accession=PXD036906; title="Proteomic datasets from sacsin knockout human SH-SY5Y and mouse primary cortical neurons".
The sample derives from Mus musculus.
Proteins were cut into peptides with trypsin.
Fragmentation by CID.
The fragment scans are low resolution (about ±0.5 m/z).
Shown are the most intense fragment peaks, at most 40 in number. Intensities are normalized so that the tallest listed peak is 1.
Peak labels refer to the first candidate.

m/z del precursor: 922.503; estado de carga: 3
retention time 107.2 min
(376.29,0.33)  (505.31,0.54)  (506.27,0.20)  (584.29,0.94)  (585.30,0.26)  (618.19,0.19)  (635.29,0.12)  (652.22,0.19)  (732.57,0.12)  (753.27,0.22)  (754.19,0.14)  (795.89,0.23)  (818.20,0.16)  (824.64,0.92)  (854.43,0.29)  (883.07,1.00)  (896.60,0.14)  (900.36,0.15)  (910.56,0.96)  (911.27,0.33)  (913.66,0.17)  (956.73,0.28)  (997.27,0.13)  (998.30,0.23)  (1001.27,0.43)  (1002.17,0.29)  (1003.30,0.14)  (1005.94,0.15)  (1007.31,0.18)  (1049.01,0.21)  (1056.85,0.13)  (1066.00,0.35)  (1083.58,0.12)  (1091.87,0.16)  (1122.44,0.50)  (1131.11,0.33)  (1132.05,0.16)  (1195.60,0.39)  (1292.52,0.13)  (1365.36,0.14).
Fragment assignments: y1+ +K(tmt) at 376.29, y2+ +E at 505.31, y3+ +L at 618.19, y17++ at 1091.87, b3+ +(tmt)-QII at 584.29, b18++ at 1131.11, b19++ +E at 1195.60, y6-H2O+ at 913.66, y2+ isotope at 506.27, b3+ isotope at 585.30
Sequence: (tmt)-QIIPPGFC(cam)TNTNDFLSLLEK(tmt) (very likely)
PTMs: a TMT 6/10/11-plex tag on the N-terminus, carbamidomethylation on C8 and a TMT 6/10/11-plex tag on K20; Elemental formula: C120[13C]8H203N27[15N]2O36S; Intensity explained: 29%; Protein match: Histone acetyltransferase type B catalytic subunit (Hat1, Q8BY71); Residues: 110-129; Species: Mus musculus